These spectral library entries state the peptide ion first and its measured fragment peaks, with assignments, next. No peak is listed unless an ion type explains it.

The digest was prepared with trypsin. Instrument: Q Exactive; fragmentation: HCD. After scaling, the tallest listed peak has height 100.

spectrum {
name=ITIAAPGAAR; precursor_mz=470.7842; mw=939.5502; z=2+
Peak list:
    70.066;15 immonium P
    74.061;10 immonium T
    86.097;100 immonium L/I
    157.134;3 internal-IA-CO
    158.093;2 y1-NH3
    175.119;10 y1
    185.129;7 internal-IA
    187.144;29 a2
    197.129;10 b2-H2O
    215.139;22 b2
    226.118;5 internal-APG
    229.129;1 y2-NH3
    236.138;5 y5^2+
    256.165;4 internal-IAA
    271.655;2 y6^2+
    286.176;6 internal-TIA
    310.213;9 b3-H2O
    317.193;6 y3
    357.214;3 internal-TIAA
    454.242;2 y5-NH3
    542.304;18 y6
    613.341;39 y7
    726.424;28 y8
    827.468;7 y9
}
How sure: 99%